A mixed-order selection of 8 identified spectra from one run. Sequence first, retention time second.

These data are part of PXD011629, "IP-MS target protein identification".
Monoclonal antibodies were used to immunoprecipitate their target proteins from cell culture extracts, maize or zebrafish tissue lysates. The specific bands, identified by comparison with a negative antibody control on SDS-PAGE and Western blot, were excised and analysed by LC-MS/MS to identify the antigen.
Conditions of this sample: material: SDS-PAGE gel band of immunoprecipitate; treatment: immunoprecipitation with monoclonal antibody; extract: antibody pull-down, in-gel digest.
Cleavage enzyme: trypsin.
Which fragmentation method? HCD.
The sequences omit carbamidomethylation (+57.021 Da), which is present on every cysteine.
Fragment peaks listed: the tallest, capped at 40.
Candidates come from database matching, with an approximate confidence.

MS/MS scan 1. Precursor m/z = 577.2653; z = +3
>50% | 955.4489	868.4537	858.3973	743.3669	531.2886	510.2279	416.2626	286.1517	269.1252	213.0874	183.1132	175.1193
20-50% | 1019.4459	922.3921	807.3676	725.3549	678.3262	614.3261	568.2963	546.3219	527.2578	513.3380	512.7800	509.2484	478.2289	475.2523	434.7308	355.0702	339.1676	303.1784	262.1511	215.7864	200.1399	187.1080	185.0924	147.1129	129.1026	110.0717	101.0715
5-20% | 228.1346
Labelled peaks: {"101.0715": "a1", "175.1193": "y1", "185.0924": "internal-PS", "200.1399": "a2", "213.0874": "internal-PD", "228.1346": "b2", "269.1252": "internal-NGP", "286.1517": "y2-NH3", "303.1784": "y2", "339.1676": "b3-NH3", "416.2626": "y3", "478.2289": "y8-CH4SO 2+", "509.2484": "b5-H2O", "510.2279": "y8 2+", "527.2578": "b5", "531.2886": "y4", "614.3261": "y5-CH4SO", "678.3262": "y5", "743.3669": "y6-CH4SO", "807.3676": "y6", "858.3973": "y7-CH4SO", "922.3921": "y7", "955.4489": "y8-CH4SO", "1019.4459": "y8"}
Hits: {"QVQNGPSPDEM[Oxidation]DIQR": "99%"}
Eluted at 25.1 min

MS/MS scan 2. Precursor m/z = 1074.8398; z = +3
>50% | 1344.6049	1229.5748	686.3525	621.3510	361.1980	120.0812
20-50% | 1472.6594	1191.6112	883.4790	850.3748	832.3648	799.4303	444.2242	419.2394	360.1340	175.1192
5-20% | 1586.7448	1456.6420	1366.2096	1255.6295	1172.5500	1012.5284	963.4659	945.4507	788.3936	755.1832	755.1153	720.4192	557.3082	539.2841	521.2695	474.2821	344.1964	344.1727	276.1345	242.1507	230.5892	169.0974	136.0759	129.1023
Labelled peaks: {"120.0812": "immonium F", "136.0759": "immonium Y", "169.0974": "internal-PA", "175.1192": "y1", "242.1507": "internal-QI", "276.1345": "internal-FQ", "344.1727": "y2-NH3", "344.1964": "b3-H2O", "360.1340": "internal-CAQ", "361.1980": "y2", "444.2242": "internal-PAFQ", "474.2821": "y3", "557.3082": "internal-PAFQL", "621.3510": "y4", "720.4192": "y5", "832.3648": "b7-H2O", "850.3748": "b7", "883.4790": "y6", "945.4507": "b8-H2O", "963.4659": "b8", "1012.5284": "y7", "1172.5500": "y8", "1229.5748": "y9", "1344.6049": "y10", "1472.6594": "y11"}
Hits: {"ITFECAQISGSPAFQLQDGCEYVFIWR": "99%"}
Eluted at 67.6 min

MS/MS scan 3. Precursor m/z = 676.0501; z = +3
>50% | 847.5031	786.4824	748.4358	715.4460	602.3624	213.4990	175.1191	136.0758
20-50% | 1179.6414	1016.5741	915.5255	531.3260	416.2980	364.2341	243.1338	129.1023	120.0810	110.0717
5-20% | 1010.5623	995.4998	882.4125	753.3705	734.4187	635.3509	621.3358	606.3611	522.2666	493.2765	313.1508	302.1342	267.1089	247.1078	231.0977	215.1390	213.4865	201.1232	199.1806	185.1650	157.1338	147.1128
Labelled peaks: {"110.0717": "immonium H", "136.0758": "immonium Y", "175.1191": "y1", "199.1806": "a2", "215.1390": "internal-EL-CO", "231.0977": "internal-TE", "243.1338": "internal-EL", "267.1089": "internal-HE", "302.1342": "internal-TEA", "364.2341": "b3", "416.2980": "y3", "493.2765": "b4", "531.3260": "y4", "602.3624": "y5", "606.3611": "b5", "715.4460": "y6", "748.4358": "b7", "786.4824": "y7", "847.5031": "b8", "915.5255": "y8", "1010.5623": "b9", "1016.5741": "y9", "1179.6414": "y10"}
Hits: {"LIHELAAVYTEAIADIKR": "99%"}
Eluted at 57.4 min

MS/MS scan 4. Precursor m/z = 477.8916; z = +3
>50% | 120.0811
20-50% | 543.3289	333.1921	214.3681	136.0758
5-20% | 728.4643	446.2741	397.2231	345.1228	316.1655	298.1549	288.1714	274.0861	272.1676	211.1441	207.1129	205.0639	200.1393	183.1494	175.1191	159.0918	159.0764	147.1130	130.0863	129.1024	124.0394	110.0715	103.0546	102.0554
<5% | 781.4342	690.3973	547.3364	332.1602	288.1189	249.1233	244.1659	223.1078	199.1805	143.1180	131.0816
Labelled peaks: {"102.0554": "immonium E", "120.0811": "immonium F", "129.1024": "y1-H2O", "130.0863": "y1-NH3", "131.0816": "internal-SA-CO", "136.0758": "immonium Y", "147.1130": "y1", "159.0764": "internal-SA", "159.0918": "immonium W", "183.1494": "internal-PI-CO", "205.0639": "b2", "211.1441": "internal-PI", "272.1676": "y4 2+", "274.0861": "b3-H2O", "288.1189": "internal-SAE", "316.1655": "y2-NH3", "332.1602": "internal-SFP", "333.1921": "y2", "345.1228": "b4-H2O", "397.2231": "internal-PIW", "446.2741": "y3", "543.3289": "y4", "690.3973": "y5"}
Hits: {"GM[Oxidation]SAEYSFPIWK": "99%"}
Eluted at 52.1 min

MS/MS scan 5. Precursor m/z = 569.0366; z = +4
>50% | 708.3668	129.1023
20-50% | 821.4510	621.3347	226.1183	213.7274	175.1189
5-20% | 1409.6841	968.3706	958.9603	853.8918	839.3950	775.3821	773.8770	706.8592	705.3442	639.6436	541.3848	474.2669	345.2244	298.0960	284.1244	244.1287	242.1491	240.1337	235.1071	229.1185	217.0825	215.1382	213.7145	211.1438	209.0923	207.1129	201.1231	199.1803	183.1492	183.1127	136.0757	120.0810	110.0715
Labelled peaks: {"110.0715": "immonium H", "120.0810": "immonium F", "175.1189": "y1", "183.1492": "internal-PL-CO", "201.1231": "a2", "207.1129": "internal-SF-CO", "211.1438": "internal-PL", "217.0825": "internal-SE", "229.1185": "b2", "235.1071": "internal-SF", "244.1287": "internal-DK", "298.0960": "internal-CH", "345.2244": "y3", "474.2669": "y4", "621.3347": "y5", "639.6436": "y16 3+", "705.3442": "y12 2+", "708.3668": "y6", "773.8770": "y13 2+", "821.4510": "y7", "853.8918": "y14 2+", "958.9603": "y16 2+", "1409.6841": "y12"}
Hits: {"IDKPLCHSEDEKLSFEAVR": "99%"}
Eluted at 34.5 min

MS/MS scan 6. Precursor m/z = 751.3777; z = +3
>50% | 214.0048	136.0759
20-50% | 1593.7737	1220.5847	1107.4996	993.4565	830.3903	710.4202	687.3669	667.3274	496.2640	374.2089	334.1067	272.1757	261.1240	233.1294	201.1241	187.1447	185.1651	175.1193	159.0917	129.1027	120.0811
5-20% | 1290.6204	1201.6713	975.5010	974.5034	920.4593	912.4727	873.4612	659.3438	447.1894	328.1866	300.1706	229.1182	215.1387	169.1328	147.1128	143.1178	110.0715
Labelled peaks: {"110.0715": "immonium H", "136.0759": "immonium Y", "175.1193": "y1", "185.1651": "a2", "201.1241": "internal-LD-CO", "229.1182": "internal-LD", "233.1294": "internal-PY-CO", "261.1240": "internal-PY", "328.1866": "b3", "334.1067": "internal-DAM[Oxidation]", "374.2089": "internal-LPY", "447.1894": "internal-LDAM[Oxidation]", "496.2640": "y4", "659.3438": "b6", "667.3274": "y6", "830.3903": "y7", "993.4565": "y8", "1107.4996": "y9", "1220.5847": "y10", "1593.7737": "y13"}
Hits: {"VLDAM[Oxidation]LPYLINYYGNPHSR": "99%"}
Eluted at 56.8 min

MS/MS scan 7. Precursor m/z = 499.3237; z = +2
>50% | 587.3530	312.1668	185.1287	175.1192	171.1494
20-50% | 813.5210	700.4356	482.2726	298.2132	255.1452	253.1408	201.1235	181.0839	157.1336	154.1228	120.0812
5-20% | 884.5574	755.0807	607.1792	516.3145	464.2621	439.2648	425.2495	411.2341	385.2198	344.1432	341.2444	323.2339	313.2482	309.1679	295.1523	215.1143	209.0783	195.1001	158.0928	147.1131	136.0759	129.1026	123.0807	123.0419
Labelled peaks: {"157.1336": "a2", "158.0928": "y1-NH3", "175.1192": "y1", "185.1287": "b2", "298.2132": "b3", "385.2198": "y3-H2O", "516.3145": "y4", "587.3530": "y5", "700.4356": "y6", "813.5210": "y7", "884.5574": "y8"}
Hits: {"LALLALLDR": "99%"}
Eluted at 65.0 min

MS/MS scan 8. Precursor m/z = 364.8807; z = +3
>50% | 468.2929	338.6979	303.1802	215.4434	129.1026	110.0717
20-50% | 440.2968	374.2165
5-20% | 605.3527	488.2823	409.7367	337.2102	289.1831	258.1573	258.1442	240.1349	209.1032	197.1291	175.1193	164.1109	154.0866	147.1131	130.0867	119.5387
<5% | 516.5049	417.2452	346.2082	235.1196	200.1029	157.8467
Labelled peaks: {"110.0717": "immonium H", "129.1026": "y1-H2O", "130.0867": "y1-NH3", "147.1131": "y1", "200.1029": "internal-AQ", "209.1032": "internal-HA", "258.1442": "y2-NH3", "258.1573": "b2", "303.1802": "b5 2+", "338.6979": "b6 2+", "346.2082": "y3", "374.2165": "b7 2+", "409.7367": "b8 2+", "417.2452": "y4", "440.2968": "a4", "468.2929": "b4", "488.2823": "y5", "605.3527": "b5"}
Hits: {"RTPLHAAAQK": "99%"}
Eluted at 19.7 min